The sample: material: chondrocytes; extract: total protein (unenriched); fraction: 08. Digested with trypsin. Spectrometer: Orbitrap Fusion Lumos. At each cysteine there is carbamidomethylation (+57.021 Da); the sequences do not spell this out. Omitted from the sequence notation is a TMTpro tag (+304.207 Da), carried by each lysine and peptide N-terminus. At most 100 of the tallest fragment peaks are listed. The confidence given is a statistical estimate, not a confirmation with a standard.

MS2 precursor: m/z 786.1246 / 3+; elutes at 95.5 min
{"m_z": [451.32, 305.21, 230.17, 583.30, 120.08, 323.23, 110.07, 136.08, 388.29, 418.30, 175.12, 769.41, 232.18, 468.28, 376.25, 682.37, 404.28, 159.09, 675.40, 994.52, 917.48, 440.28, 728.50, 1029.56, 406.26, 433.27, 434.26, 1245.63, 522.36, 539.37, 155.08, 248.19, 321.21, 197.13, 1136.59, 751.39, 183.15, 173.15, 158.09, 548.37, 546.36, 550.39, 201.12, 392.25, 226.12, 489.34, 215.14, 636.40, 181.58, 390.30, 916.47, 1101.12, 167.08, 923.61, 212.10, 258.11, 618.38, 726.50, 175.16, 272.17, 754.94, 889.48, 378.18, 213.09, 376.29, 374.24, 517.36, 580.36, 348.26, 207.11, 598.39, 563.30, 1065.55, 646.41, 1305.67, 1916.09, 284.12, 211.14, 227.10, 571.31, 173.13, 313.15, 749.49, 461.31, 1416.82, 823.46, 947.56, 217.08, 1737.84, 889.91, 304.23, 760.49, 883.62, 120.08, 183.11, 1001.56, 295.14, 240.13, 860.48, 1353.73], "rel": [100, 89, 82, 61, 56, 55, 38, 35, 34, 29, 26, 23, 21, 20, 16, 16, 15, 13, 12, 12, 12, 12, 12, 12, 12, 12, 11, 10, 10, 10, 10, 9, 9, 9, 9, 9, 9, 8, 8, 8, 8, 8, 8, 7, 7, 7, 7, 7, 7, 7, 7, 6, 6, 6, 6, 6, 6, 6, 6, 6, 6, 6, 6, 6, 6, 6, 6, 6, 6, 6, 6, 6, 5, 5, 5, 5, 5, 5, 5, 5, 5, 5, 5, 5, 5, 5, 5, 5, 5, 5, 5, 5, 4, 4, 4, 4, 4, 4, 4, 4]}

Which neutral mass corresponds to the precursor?
2355.352 Da, i.e. (m/z − 1.00728) × 3.

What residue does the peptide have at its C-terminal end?
Lysine, symbol K.

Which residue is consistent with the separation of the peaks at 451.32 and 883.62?
The gap equals 432.30 and corresponds to lysine (K) with a TMTpro tag, which has a residue mass of 432.30.

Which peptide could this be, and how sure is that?
1. YDVSFITDEVKK: 99%

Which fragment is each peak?
451.32 y1, 305.21 intact tag, 583.30 b2, 120.08 imm F, 136.08 imm Y, 769.41 b4, 468.28 b1, 682.37 b3, 440.28 a1, 1029.56 b6, 1245.63 b8, 751.39 b4-H2O, 916.47 b5, 883.62 y2, 1001.56 a6